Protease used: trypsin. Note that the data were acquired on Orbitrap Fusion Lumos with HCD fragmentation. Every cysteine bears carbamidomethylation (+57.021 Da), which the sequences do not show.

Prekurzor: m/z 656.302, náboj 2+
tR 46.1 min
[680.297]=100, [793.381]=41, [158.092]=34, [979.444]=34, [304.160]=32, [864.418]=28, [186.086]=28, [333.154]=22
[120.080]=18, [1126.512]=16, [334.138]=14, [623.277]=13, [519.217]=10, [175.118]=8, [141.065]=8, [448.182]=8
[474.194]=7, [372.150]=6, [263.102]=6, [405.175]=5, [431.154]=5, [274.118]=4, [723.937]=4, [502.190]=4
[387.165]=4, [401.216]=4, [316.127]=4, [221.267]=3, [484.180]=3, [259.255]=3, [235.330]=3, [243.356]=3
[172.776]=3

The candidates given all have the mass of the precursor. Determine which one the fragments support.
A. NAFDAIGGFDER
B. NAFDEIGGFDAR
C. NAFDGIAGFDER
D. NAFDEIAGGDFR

A. Counting the matched b and y ions gives 12 for A, 7 for B, 9 for C and 7 for D.

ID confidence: 99%
Identified fragments: y1 at 175.12, y2 at 304.16, y5 at 623.28, y6 at 680.30, y7 at 793.38, y8 at 864.42, y9 at 979.44, y10 at 1126.51, b2 at 186.09, b3 at 333.15, b4 at 448.18, b5 at 519.22, b3-NH3 at 316.13, b4-NH3 at 431.15, b5-NH3 at 502.19, a2 at 158.09, FD internal at 263.10, AFD internal at 334.14, AFDA internal at 405.18, imm. F at 120.08